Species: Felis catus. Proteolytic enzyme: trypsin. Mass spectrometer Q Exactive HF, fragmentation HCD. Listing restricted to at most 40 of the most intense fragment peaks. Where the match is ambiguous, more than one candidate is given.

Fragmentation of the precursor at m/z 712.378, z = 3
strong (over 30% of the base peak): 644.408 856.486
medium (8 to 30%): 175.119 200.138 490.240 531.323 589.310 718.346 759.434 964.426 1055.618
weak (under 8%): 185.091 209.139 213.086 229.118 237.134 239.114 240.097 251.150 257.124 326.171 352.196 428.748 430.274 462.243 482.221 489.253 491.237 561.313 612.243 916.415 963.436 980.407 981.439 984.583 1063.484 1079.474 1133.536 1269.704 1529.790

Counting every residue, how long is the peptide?
Length: 19 residues.

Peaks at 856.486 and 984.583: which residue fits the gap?
The residue mass of lysine (K) is 128.095, which matches the gap of 128.097.

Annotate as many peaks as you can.
175.119 y1, 430.274 y4, 531.323 y5, 644.408 y6, 759.434 y7, 856.486 y8, 428.748 y8^2+, 984.583 y9, 1055.618 y10, 1269.704 y12, 1529.790 y14, 257.124 b2, 981.439 b8, 239.114 b2-H2O, 240.097 b2-NH3, 352.196 b3-H2O, 489.253 b4-H2O, 490.240 b4-NH3, 589.310 b5-NH3, 718.346 b6-NH3, 963.436 b8-H2O, 964.426 b8-NH3, 482.221 b8-H2O^2+, 1063.484 b9-NH3, 1133.536 b10-H2O, 185.091 int(PD-CO), 200.138 int(AK), 209.139 int(HV-CO), 213.086 int(PD), 229.118 int(VE), 237.134 int(HV), 251.150 int(IH), 326.171 int(PDL)

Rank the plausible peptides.
QQIHVEMDVAKPDLTAALR
Conf.: very high

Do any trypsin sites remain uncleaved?
There are none.